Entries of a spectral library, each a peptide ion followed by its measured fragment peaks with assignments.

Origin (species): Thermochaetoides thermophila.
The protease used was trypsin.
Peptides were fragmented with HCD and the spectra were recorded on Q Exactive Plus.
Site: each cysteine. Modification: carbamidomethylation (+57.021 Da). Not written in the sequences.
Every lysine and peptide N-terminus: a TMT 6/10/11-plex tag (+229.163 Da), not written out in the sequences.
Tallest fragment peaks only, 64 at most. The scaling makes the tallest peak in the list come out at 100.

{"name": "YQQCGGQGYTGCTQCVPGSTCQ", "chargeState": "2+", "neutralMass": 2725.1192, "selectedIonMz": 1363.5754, "peaks": {"1933.44": 4, "1932.87": 3, "1899.62": 3, "1837.78": 3, "1818.79": 3, "1773.28": 3, "1429.65": [2, "b11"], "1372.62": [6, "b10"], "1339.92": 3, "1302.10": 4, "1271.56": [12, "b9"], "1243.57": [8, "a9"], "1108.51": [12, "b8"], "1051.48": [16, "b7"], "1033.49": 3, "1023.49": [4, "a7"], "940.44": 3, "923.42": [6, "b6"], "866.40": [7, "b5"], "809.38": [8, "b4"], "748.33": [5, "y7"], "699.26": 3, "649.35": [7, "b3"], "649.26": [100, "y6"], "631.25": [10, "y6-H2O"], "613.24": 7, "552.21": [4, "y5"], "521.29": [8, "b2"], "503.19": [9, "PGSTC internal"], "493.30": [3, "a2"], "485.18": 7, "483.86": 3, "475.20": 3, "467.17": 3, "459.17": 3, "412.18": 4, "408.16": [5, "y3"], "396.92": 2, "396.01": 3, "393.23": [8, "b1"], "392.77": 3, "390.14": [3, "y3-H2O"], "357.09": 2, "343.16": [4, "PGST internal"], "331.11": 3, "325.15": 12, "315.16": 2, "307.11": [24, "y2"], "297.16": 3, "290.08": [5, "y2-NH3"], "289.10": [6, "y2-H2O"], "281.12": 3, "262.08": [9, "CT internal"], "242.11": [8, "PGS internal"], "232.11": 3, "230.17": [11, "whole tag"], "224.10": [5, "PGS-H2O internal"], "175.12": 4, "173.47": 19, "173.46": 35, "155.08": [6, "PG internal"], "147.08": [4, "y1"], "133.04": [4, "imm(C(cam))"], "119.08": 3}}
Assignment confidence: firm

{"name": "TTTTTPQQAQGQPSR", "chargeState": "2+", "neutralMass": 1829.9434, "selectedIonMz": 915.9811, "peaks": {"1677.84": 15, "1676.81": 26, "1676.56": 7, "1673.82": 21, "1659.81": 9, "1631.81": 6, "1601.80": 8, "1500.74": [29, "y14"], "1472.75": [10, "b12"], "1399.70": [26, "y13"], "1298.65": [25, "y12"], "1287.68": [9, "b10"], "1197.60": [32, "y11"], "1159.62": [15, "b9"], "1096.55": [100, "y10"], "1088.58": [13, "b8"], "1079.52": [7, "y10-NH3"], "982.47": [7, "y9-NH3"], "960.52": [15, "b7"], "907.47": [46, "parent-NH3++"], "906.97": [26, "parent-H2O++"], "897.97": 9, "894.09": 7, "893.97": 81, "893.46": 7, "884.96": 12, "871.43": [7, "y8"], "781.10": 6, "743.38": [13, "y7"], "738.35": 5, "735.41": [58, "b5"], "734.40": 6, "729.18": 6, "717.40": [18, "b5-H2O"], "707.41": [13, "a5"], "691.38": 19, "672.34": [15, "y6"], "634.36": [35, "b4"], "606.37": [8, "a4"], "590.34": 11, "572.33": 6, "544.28": [14, "y5"], "533.31": [24, "b3"], "505.32": [8, "a3"], "432.27": [17, "b2"], "369.23": 8, "359.20": [26, "y3"], "354.18": [6, "PQQ internal"], "342.18": [27, "y3-NH3"], "331.22": [27, "b1"], "303.22": [13, "a1"], "287.19": 6, "256.09": 10, "248.18": 8, "230.17": [50, "whole tag"], "175.12": [16, "y1"], "173.47": 73, "173.15": 10, "158.09": [6, "y1-NH3"], "110.07": 8, "101.83": 6, "101.83": 9, "101.78": 7, "101.77": 11}}
Assignment confidence: firm